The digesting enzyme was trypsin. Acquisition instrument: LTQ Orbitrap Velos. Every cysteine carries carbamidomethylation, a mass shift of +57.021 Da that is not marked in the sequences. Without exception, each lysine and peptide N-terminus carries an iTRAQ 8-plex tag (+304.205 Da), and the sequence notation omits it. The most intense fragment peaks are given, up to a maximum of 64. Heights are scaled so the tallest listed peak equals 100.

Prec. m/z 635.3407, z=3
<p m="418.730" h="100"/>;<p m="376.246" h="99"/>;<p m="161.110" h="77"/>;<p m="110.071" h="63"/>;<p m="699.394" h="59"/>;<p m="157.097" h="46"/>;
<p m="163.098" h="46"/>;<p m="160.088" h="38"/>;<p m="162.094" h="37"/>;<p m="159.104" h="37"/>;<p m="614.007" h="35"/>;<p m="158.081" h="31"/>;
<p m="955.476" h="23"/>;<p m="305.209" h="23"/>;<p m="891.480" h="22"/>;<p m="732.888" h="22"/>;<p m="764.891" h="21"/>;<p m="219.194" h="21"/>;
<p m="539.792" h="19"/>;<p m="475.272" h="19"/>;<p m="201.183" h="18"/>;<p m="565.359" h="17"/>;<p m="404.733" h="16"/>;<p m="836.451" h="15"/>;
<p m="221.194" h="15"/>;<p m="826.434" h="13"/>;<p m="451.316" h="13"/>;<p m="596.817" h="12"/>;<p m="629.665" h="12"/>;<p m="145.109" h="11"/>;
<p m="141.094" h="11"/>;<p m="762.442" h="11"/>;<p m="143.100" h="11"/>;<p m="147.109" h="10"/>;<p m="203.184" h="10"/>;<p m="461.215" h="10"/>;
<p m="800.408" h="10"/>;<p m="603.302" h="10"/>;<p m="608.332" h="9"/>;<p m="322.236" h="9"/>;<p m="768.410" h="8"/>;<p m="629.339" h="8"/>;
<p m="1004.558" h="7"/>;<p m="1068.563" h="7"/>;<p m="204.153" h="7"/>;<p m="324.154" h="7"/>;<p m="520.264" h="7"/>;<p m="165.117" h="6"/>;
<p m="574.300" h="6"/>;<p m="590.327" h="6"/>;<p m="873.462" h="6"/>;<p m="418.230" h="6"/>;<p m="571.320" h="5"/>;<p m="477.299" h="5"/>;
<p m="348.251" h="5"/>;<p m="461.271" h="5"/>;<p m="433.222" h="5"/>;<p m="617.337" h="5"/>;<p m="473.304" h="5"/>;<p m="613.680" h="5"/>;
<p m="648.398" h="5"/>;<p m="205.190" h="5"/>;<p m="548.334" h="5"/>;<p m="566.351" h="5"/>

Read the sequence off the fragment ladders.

The uncharged mass of the precursor at m/z 635.3407 (3+) is 1903.000 Da.

y ions in order from the C-terminus, measured from water plus a proton (19.018):
y1 451.316: +432.298 = K(+304.21)
y2 565.359: +114.043 = N
y4 826.434: +261.075 = a gap that could be C(+57.02) + T, or M(+15.99) + N
y5 955.476: +129.042 = E
y6 1068.563: +113.087 = L/I
Step from the final y ion to the whole peptide (MH+): 835.44 = residues not identified by this step

With a proton (1.007) as the starting point, the b ladder from the N-terminus reads:
b1 376.246: +375.239 = A with the terminal +304.21
b2 473.304: +97.058 = P
b4 699.394: +226.090 = a gap that could be E + P
b5 836.451: +137.057 = H

From these steps alone: AP[226.090]HLE[261.075]NK. I and L are not distinguished.

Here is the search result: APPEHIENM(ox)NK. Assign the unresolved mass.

PE weighs 226.095, for the gap of 226.090.
NM(ox) weighs 261.078, for the gap of 261.075.
Calculated mass 1903.008 Da; observed 1903.000 Da.

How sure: 0.99
Fragment assignments:
110.071 immonium H
305.209 cleaved tag
324.154 internal-PPE
348.251 a1
376.246 b1
418.730 b5(2+)
451.316 y1
461.215 internal-PPEH
473.304 b2
475.272 b6(2+)
539.792 b7(2+)
548.334 y2-17
565.359 y2
574.300 internal-PPEHI
596.817 b8(2+)
614.007 precursor-64(3+)
629.339 precursor-18(3+)
629.665 precursor-17(3+)
648.398 y3-64
699.394 b4
732.888 y10-64(2+)
762.442 y4-64
764.891 y10(2+)
826.434 y4
836.451 b5
891.480 y5-64
955.476 y5
1004.558 y6-64
1068.563 y6